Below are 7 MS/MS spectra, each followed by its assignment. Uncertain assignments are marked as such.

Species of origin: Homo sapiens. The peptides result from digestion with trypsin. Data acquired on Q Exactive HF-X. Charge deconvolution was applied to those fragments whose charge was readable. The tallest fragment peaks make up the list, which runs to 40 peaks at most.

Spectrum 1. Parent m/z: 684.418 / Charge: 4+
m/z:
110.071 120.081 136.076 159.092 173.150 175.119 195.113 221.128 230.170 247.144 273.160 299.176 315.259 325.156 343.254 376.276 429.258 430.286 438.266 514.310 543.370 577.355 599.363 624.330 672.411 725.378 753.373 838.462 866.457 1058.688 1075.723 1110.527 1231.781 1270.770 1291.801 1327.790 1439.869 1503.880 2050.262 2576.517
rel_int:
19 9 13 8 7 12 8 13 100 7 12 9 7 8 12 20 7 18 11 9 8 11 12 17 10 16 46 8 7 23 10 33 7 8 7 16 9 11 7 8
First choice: [TMT6plex]-LSFPSIK[TMT6plex]PDTDQTLK[TMT6plex]K[TMT6plex]
Chance of being right: 0.90
Mods: a TMT 6/10/11-plex tag on the N-terminus, a TMT 6/10/11-plex tag on K7, a TMT 6/10/11-plex tag on K15 and a TMT 6/10/11-plex tag on K16
Molecular formula: C114[13C]16H216N24[15N]4O34
From protein: Zinc finger protein ubi-d4 (DPF2, Q92785)
Species: Homo sapiens
Annotation: [(230.170, "whole tag"), (1058.688, "y5-NH3"), (376.276, "y1"), (430.286, "b2"), (343.254, "b1"), (577.355, "b3"), (1503.880, "y9"), (1075.723, "y5"), (120.081, "immonium F"), (315.259, "a1"), (1231.781, "b7"), (1291.801, "y7")]

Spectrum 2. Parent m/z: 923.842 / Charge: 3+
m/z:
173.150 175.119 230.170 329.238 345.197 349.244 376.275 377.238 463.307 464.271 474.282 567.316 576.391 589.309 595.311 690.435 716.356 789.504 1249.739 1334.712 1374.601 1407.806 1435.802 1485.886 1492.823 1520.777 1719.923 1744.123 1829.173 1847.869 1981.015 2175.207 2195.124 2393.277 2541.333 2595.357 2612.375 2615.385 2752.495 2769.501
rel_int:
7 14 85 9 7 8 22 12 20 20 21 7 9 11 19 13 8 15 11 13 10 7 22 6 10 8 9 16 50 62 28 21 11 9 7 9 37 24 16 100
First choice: [TMT6plex]-FSMPSLK[TMT6plex]GEGPEFDVNLSK[TMT6plex]
Chance of being right: 0.99
Mods: a TMT 6/10/11-plex tag on the N-terminus, a TMT 6/10/11-plex tag on K7 and a TMT 6/10/11-plex tag on K19
Molecular formula: C117[13C]12H204N25[15N]3O36S
From protein: Neuroblast differentiation-associated protein AHNAK (AHNAK, Q09666)
Species: Homo sapiens
Annotation: [(2769.501, "parent"), (230.170, "whole tag"), (1981.015, "b14"), (1435.802, "b9"), (376.275, "y1"), (2175.207, "y16"), (464.271, "b2"), (463.307, "y2"), (595.311, "b3"), (789.504, "y5"), (690.435, "y4"), (1334.712, "y10"), (377.238, "b1"), (1249.739, "b7"), (1492.823, "b10"), (576.391, "y3"), (2393.277, "y18"), (1520.777, "y12"), (349.244, "a1"), (567.316, "a3"), (1407.806, "a9")]

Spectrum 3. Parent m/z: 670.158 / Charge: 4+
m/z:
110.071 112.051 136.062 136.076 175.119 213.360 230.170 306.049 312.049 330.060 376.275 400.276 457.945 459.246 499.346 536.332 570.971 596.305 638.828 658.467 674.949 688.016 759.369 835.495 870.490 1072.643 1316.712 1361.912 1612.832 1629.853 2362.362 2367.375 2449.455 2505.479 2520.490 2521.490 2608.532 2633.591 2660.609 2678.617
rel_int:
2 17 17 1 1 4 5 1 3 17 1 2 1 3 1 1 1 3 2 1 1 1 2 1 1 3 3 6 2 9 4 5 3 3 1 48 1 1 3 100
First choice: [TMT6plex]-K[TMT6plex]APTTDEDK[TMT6plex]K[TMT6plex]AAEK[TMT6plex]
Chance of being right: 0.90
Mods: a TMT 6/10/11-plex tag on the N-terminus, a TMT 6/10/11-plex tag on K1, a TMT 6/10/11-plex tag on K9, a TMT 6/10/11-plex tag on K10 and a TMT 6/10/11-plex tag on K14
Molecular formula: C104[13C]20H210N23[15N]5O35
Annotation: [(1361.912, "y6"), (230.170, "whole tag"), (1316.712, "b8"), (1072.643, "b6"), (376.275, "y1"), (658.467, "b2")]

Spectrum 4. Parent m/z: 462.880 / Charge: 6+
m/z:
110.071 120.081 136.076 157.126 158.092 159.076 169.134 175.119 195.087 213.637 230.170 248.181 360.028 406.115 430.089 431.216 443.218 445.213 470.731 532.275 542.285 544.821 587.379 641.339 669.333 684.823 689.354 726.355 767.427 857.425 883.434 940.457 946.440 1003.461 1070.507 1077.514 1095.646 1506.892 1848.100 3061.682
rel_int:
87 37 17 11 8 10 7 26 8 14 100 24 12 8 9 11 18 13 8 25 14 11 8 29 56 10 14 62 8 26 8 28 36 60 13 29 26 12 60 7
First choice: [TMT6plex]-GMGGHGYGGAGDASSGFHGGHFVHMR
Chance of being right: 0.99
Mods: a TMT 6/10/11-plex tag on the N-terminus
Molecular formula: C116[13C]4H171N38[15N]O34S2
From protein: Heterogeneous nuclear ribonucleoprotein H3 (HNRNPH3, P31942)
Species: Homo sapiens
Annotation: [(230.170, "whole tag"), (110.071, "immonium H"), (726.355, "b6"), (1003.461, "b9"), (669.333, "b5"), (120.081, "immonium F"), (946.440, "b8"), (1077.514, "y9"), (641.339, "a5"), (940.457, "y8"), (175.119, "y1"), (532.275, "b4"), (443.218, "y3"), (136.076, "immonium Y"), (542.285, "y4"), (689.354, "y5"), (445.213, "b7 2+"), (159.076, "internal AS"), (684.823, "y12 2+"), (883.434, "y7"), (195.087, "internal GH"), (158.092, "y1-NH3"), (470.731, "y8 2+")]

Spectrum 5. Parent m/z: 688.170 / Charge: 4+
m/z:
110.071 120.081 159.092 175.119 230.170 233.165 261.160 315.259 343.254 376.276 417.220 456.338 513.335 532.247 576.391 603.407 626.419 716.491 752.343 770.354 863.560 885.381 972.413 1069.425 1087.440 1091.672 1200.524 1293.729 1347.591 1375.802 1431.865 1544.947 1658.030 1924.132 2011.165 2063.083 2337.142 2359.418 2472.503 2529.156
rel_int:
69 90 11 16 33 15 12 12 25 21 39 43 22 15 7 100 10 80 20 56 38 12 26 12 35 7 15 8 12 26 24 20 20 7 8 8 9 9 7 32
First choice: [TMT6plex]-FIGELGK[TMT6plex]LDLIHESILHK[TMT6plex]
Chance of being right: 0.90
Mods: a TMT 6/10/11-plex tag on the N-terminus, a TMT 6/10/11-plex tag on K7 and a TMT 6/10/11-plex tag on K18
Molecular formula: C120[13C]12H216N27[15N]3O32
From protein: Eukaryotic translation initiation factor 4 gamma 2 (EIF4G2, P78344)
Species: Homo sapiens
Annotation: [(120.081, "immonium F"), (110.071, "immonium H"), (230.170, "whole tag"), (1431.865, "b9"), (513.335, "y2"), (376.276, "y1"), (1658.030, "b11"), (1544.947, "b10"), (626.419, "y3"), (2011.165, "b14"), (1924.132, "b13")]

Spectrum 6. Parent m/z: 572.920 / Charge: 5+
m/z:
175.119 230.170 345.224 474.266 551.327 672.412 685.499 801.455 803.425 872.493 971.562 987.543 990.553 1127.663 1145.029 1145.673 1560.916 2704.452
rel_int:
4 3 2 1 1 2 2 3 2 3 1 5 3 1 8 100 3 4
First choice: [TMT6plex]-SLAQAEAEK[TMT6plex]QK[TMT6plex]EEAEREAR
Chance of being right: 0.60
Annotation: [(175.119, "y1"), (872.493, "b17 3+"), (230.170, "whole tag")]

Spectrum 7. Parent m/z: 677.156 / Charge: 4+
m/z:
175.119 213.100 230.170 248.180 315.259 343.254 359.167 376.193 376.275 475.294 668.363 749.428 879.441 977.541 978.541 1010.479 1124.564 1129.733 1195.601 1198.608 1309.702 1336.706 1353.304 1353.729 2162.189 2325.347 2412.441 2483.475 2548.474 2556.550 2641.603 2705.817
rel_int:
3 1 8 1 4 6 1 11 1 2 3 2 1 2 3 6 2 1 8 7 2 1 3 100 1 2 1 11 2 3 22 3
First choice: [TMT6plex]-M[Oxidation]QASIEK[TMT6plex]GGSLPK[TMT6plex]VEAK[TMT6plex]
Chance of being right: 0.60
Annotation: [(230.170, "whole tag"), (1353.304, "parent 2+"), (376.275, "y1"), (1129.733, "y6")]